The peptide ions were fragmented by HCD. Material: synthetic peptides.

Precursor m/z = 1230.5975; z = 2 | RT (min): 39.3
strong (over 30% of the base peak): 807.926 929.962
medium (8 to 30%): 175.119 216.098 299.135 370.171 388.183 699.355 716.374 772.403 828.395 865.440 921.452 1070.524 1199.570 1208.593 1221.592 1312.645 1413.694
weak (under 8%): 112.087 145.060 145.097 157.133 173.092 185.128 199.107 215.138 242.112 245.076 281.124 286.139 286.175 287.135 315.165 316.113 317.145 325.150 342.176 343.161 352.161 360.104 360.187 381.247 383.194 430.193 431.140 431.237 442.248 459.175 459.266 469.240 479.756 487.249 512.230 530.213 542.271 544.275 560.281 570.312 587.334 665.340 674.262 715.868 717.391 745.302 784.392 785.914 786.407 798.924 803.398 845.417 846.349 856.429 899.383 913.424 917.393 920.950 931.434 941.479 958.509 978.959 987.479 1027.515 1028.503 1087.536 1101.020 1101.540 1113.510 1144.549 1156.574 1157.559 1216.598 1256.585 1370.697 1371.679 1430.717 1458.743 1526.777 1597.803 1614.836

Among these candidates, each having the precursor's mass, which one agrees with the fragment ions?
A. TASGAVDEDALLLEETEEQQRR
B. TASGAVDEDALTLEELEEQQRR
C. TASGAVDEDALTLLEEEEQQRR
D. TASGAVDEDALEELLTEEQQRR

Choose B, TASGAVDEDALTLEELEEQQRR.

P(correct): 99%
Assignments:
112.087  R-NH3 immonium
145.060  int SG
145.097  a(2)
157.133  int AL-CO
173.092  b(2)
175.119  y(1)
185.128  int AL
215.138  int LT
216.098  int ASG
242.112  b(3)-H2O
245.076  int DE
286.139  int AVD
286.175  int ALT
287.135  int ASGA
299.135  b(4)-H2O
315.165  int SGAV
316.113  int EDA
317.145  b(4)
343.161  int GAVD
360.104  int DED
360.187  a(5)
370.171  b(5)-H2O
388.183  b(5)
431.140  int DEDA
442.248  y(3)-NH3
459.175  int VDED
469.240  b(6)-H2O
487.249  b(6)
542.271  int EQQR
570.312  y(4)-NH3
587.334  y(4)
699.355  y(5)-NH3
715.868  y(11)^2
716.374  y(5)
772.403  y(12)^2
798.924  y(13)-H2O^2
807.926  y(13)^2
828.395  y(6)-NH3
845.417  y(6)
846.349  b(9)
856.429  y(14)-H2O^2
865.440  y(14)^2
899.383  b(10)-H2O
917.393  b(10)
920.950  y(15)-H2O^2
921.452  y(15)-NH3^2
929.962  y(15)^2
941.479  y(7)-NH3
958.509  y(7)
978.959  y(16)-NH3^2
987.479  y(16)^2
1028.503  y(17)-NH3^2
1070.524  y(8)-NH3
1087.536  y(8)
1101.020  y(19)^2
1113.510  b(12)-H2O
1144.549  y(20)^2
1199.570  y(9)-NH3
1216.598  y(9)
1221.592  precursor-H2O^2
1312.645  y(10)-NH3
1413.694  y(11)-NH3
1430.717  y(11)
1526.777  y(12)-NH3
1597.803  y(13)-NH3
1614.836  y(13)